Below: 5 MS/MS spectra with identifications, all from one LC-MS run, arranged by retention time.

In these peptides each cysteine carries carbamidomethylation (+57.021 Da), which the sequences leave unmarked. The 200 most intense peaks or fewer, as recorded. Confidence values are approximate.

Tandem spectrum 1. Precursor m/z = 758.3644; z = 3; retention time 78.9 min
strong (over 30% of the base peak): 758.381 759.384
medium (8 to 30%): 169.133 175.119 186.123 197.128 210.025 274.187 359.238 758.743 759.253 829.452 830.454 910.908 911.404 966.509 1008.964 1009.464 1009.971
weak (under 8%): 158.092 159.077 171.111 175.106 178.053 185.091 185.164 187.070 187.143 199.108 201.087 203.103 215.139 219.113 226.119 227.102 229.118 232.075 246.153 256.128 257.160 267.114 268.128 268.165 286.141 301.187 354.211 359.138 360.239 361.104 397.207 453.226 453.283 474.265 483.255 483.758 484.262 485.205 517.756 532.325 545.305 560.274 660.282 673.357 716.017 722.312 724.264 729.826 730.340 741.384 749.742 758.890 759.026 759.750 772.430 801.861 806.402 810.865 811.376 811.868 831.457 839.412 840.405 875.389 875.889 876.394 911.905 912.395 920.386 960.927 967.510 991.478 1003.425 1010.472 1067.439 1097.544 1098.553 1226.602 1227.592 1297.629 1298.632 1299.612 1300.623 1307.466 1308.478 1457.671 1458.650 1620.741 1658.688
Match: AGKPVAEYCAEMHGVQADIAR
ID confidence: confident, 99%
Modifications: only the fixed ones
Order taken from the database: A1-K3
Fragment matches:
- y(1), 175.12
- y(2), 246.15
- y(3), 359.24
- y(4), 474.27
- y(5), 545.31
- y(6), 673.36
- y(7), 772.43
- y(8), 829.45
- y(9), 966.51
- y(9)^2, 483.76
- y(10), 1097.54
- y(11), 1226.60
- y(12), 1297.63
- y(13), 1457.67
- y(14), 1620.74
- y(14)^2, 810.87
- y(15)^2, 875.39
- y(16)^2, 910.91
- y(18)^2, 1008.96
- b(3), 257.16
- b(4), 354.21
- b(5), 453.28
- y(1)-NH3, 158.09
- y(14)-H2O^2, 801.86
- int. PVA, 268.17
- int. PVAE, 397.21
- int. PVAEY, 560.27
- y(3) iso1, 360.24
- y(9)^2 iso1, 484.26
- y(8) iso1, 830.45
- y(8) iso2, 831.46
- y(15)^2 iso1, 875.89
- y(15)^2 iso2, 876.39
- y(16)^2 iso1, 911.40
- y(16)^2 iso2, 911.91
- y(9) iso1, 967.51
- y(18)^2 iso1, 1009.46
- y(18)^2 iso2, 1009.97
- y(18)^2 iso3, 1010.47
- y(10) iso1, 1098.55

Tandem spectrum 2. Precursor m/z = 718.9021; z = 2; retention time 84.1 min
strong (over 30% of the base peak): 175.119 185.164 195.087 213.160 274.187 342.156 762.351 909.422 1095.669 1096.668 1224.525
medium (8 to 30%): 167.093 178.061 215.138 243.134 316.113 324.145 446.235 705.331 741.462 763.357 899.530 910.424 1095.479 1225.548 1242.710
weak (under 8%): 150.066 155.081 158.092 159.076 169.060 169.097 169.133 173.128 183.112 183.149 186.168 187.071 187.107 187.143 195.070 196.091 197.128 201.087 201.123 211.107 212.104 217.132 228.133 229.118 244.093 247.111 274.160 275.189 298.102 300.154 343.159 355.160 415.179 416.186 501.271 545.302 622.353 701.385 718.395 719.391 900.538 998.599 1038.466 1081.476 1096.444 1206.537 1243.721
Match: GHFPVGTPILTAAR
ID confidence: probable, 90%
Modifications: none
Order taken from the database: G1-H2, G6-T7, P8-A13
Fragment matches:
- y(1), 175.12
- y(7), 741.46
- y(9), 899.53
- y(10), 998.60
- y(12), 1242.71
- b(2), 195.09
- b(3), 342.16
- y(1)-NH3, 158.09
- b(3)-H2O, 324.15
- a(2), 167.09
- b(2) iso1, 196.09
- b(3) iso1, 343.16
- y(9) iso1, 900.54
- y(12) iso1, 1243.72
Likely also present: VLEGEFGCVGDVR, 2+, precursor 718.84. Ions: b(2) 213.16, y(2) 274.19, y(4) 446.24, y(5) 545.30, y(6) 705.33, y(7) 762.35, y(8) 909.42, y(9) 1038.47, y(11) 1224.53

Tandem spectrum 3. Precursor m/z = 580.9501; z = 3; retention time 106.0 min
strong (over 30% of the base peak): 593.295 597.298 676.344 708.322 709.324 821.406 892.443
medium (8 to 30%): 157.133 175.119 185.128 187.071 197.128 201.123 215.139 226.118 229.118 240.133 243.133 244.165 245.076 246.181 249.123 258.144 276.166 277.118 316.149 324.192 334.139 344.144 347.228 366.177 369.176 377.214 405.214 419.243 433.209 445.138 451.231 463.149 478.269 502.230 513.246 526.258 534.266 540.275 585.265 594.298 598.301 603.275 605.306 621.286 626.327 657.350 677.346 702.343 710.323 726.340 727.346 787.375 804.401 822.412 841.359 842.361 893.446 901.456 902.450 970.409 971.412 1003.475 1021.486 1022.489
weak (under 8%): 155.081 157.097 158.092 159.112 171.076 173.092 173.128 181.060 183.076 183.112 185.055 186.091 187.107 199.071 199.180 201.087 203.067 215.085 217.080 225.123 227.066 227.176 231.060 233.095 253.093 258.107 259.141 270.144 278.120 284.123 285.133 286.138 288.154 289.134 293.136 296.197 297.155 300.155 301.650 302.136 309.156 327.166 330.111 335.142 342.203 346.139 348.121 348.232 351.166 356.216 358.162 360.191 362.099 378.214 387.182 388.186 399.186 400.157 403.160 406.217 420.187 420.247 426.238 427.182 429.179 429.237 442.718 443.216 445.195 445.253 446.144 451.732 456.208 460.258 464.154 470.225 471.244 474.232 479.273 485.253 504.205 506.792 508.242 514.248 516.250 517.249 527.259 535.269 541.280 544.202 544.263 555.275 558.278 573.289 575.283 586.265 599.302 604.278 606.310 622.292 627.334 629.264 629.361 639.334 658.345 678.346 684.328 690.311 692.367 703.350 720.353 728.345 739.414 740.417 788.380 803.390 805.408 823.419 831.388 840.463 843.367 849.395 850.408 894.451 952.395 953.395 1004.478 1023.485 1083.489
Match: FEGVTSVEALDDMTVK
ID confidence: confident, 99%
Modifications: none
Order taken from the database: F1-E2, T5-S6, V15-K16
Fragment matches:
- y(2), 246.18
- y(3), 347.23
- y(4), 478.27
- y(5), 593.30
- y(5)^2, 297.16
- y(6), 708.32
- y(7), 821.41
- y(8), 892.44
- y(9), 1021.49
- b(2), 277.12
- b(3), 334.14
- b(4), 433.21
- b(6), 621.29
- b(7), 720.35
- b(8), 849.40
- y(4)-H2O, 460.26
- y(6)-H2O, 690.31
- y(7)-H2O, 803.39
- y(9)-H2O, 1003.48
- b(6)-H2O, 603.28
- b(7)-H2O, 702.34
- b(8)-H2O, 831.39
- a(2), 249.12
- a(4), 405.21
- int. GVT-H2O, 240.13
- int. GVT, 258.14
- int. VTS-H2O, 270.14
- int. EGV, 286.14
- int. VTS, 288.15
- int. VEA, 300.16
- int. SVE, 316.15
- int. DMT-H2O, 330.11
- int. LDD, 344.14
- int. DMT, 348.12
- int. DDM, 362.10
- int. DDMT, 463.15
- b(2) iso1, 278.12
- b(3) iso1, 335.14
- y(3) iso1, 348.23
- a(4) iso1, 406.22
- int. DDMT iso1, 464.15
- y(4) iso1, 479.27
- y(5) iso1, 594.30
- b(6)-H2O iso1, 604.28
- b(6) iso1, 622.29
- b(7)-H2O iso1, 703.35
- y(6) iso1, 709.32
- y(6) iso2, 710.32
- y(7) iso1, 822.41
- y(7) iso2, 823.42
- y(8) iso1, 893.45
- y(8) iso2, 894.45
- y(9)-H2O iso1, 1004.48
- y(9) iso1, 1022.49
- y(9) iso2, 1023.49
Likely also present: IDHFLLTPQAADLMR, 3+, precursor 580.97. Ions: y(1) 175.12, b(2) 229.12, b(3) 366.18, y(3) 419.24, b(4) 513.25, y(4) 534.27, y(5) 605.31, b(5) 626.33, y(6) 676.34, b(6) 739.41, y(7) 804.40, b(7) 840.46, y(8) 901.46

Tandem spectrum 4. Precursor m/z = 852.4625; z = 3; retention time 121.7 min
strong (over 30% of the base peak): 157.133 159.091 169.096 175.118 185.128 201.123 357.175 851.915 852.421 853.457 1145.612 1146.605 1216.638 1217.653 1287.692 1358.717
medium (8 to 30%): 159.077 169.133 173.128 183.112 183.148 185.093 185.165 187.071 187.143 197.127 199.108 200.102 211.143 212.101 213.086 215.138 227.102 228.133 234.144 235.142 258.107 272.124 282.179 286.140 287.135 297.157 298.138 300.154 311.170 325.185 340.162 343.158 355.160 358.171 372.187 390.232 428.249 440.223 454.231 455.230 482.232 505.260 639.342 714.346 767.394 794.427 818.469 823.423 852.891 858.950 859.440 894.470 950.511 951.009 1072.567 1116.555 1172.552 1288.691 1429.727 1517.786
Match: ALGDVTVLAAGASAAAAGEAAAKIDGVSK
ID confidence: probable, 90%
Modifications: none
Order taken from the database: A1-L2, G3-D4, V5-V7, L8-G11, A12-A14, G18-I24, G26-V27, S28-K29
Fragment matches:
- y(2), 234.14
- y(4), 390.23
- y(5), 505.26
- y(12), 1145.61
- y(13), 1216.64
- y(14), 1287.69
- y(15), 1358.72
- y(18)^2, 794.43
- y(22)^2, 950.51
- b(2), 185.13
- b(4), 357.18
- a(2), 157.13
- int. AAG, 200.10
- int. AGE, 258.11
- int. GDV, 272.12
- int. LGD, 286.14
- int. AGAS, 287.14
- int. EAAA, 343.16
- int. AKID, 428.25
- y(22)^2 iso1, 951.01
- y(12) iso1, 1146.61
- y(14) iso1, 1288.69

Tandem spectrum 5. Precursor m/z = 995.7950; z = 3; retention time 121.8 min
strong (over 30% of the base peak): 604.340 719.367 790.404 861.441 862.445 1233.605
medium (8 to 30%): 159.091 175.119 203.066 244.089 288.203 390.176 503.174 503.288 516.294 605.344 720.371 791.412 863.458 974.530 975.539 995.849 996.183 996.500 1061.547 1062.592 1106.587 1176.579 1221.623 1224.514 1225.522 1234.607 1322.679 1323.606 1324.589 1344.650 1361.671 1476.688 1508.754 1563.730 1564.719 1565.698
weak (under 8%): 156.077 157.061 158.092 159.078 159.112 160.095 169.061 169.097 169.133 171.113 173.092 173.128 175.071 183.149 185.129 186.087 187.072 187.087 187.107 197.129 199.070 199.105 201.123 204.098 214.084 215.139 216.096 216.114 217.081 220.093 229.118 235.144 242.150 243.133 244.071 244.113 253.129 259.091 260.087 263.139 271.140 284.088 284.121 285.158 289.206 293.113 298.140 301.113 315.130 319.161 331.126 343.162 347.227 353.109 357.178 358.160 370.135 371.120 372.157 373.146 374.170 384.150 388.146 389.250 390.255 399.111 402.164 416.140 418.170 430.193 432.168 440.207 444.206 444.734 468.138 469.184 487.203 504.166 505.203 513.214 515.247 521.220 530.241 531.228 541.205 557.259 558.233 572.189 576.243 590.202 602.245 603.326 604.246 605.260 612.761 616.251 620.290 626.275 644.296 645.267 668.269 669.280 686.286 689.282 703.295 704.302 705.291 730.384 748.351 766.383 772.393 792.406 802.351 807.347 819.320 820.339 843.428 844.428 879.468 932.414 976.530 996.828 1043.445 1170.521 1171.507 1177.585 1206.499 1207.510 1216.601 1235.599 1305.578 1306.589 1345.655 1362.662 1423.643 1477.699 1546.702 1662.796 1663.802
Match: SSGWSAGADLEYVVSDQGDSLAADTNTLR
ID confidence: confident, 99%
Modifications: none
Order taken from the database: G3-W4, G7-A8, E11-Y12
Fragment matches:
- y(1), 175.12
- y(2), 288.20
- y(3), 389.25
- y(4), 503.29
- y(5), 604.34
- y(6), 719.37
- y(7), 790.40
- y(8), 861.44
- y(9), 974.53
- y(10), 1061.55
- y(11), 1176.58
- y(12), 1233.61
- y(13), 1361.67
- y(14), 1476.69
- y(15), 1563.73
- y(16), 1662.80
- b(2), 175.07
- b(4), 418.17
- b(5), 505.20
- b(6), 576.24
- b(8), 704.30
- b(9), 819.32
- b(10), 932.41
- b(12), 1224.51
- y(1)-NH3, 158.09
- y(7)-H2O, 772.39
- y(8)-H2O, 843.43
- y(8)-NH3, 844.43
- y(13)-NH3, 1344.65
- y(15)-NH3, 1546.70
- b(2)-H2O, 157.06
- b(3)-H2O, 214.08
- b(6)-H2O, 558.23
- b(8)-H2O, 686.29
- b(11)-H2O, 1043.45
- b(12)-H2O, 1206.50
- b(13)-H2O, 1305.58
- a(3), 204.10
- a(4), 390.18
- int. SA, 159.08
- int. VS-CO, 159.11
- int. VS-H2O, 169.10
- int. SL-CO, 173.13
- int. LA, 185.13
- int. QG, 186.09
- int. AD, 187.07
- int. VS, 187.11
- int. TL-H2O, 197.13
- int. DT-H2O, 199.07
- int. SL, 201.12
- int. SD, 203.07
- int. TL, 215.14
- int. TN, 216.10
- int. DT, 217.08
- int. DL, 229.12
- int. YV-CO, 235.14
- int. LE, 243.13
- int. GDS, 260.09
- int. YV, 263.14
- int. EY, 293.11
- int. DQG, 301.11
- int. AGAD, 315.13
- int. SDQ, 331.13
- int. GADL, 357.18
- int. DLE, 358.16
- int. SDQG, 388.15
- int. ADTN, 402.16
- int. DQGD, 416.14
- int. VSDQ, 430.19
- int. DLEY, 521.22
- imm. W, 159.09
- imm. W iso1, 160.10
- y(2) iso1, 289.21
- y(3) iso1, 390.26
- y(5) iso1, 605.34
- y(6) iso1, 720.37
- y(7) iso1, 791.41
- y(8) iso1, 862.45
- y(9) iso1, 975.54
- y(11) iso1, 1177.59
- b(12)-H2O iso1, 1207.51
- b(12) iso1, 1225.52
- y(12) iso1, 1234.61
- y(12) iso2, 1235.60
- b(13)-H2O iso1, 1306.59
- y(13)-NH3 iso1, 1345.66
- y(14) iso1, 1477.70
- y(16) iso1, 1663.80

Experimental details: The study covers Alteromonas macleodii and Ruegeria pomeroyi DSS-3. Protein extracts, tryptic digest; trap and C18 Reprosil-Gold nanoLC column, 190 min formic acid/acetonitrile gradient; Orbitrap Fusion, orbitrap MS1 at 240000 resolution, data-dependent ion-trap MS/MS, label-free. Proteins were proteolysed with trypsin. Recorded on Orbitrap Fusion.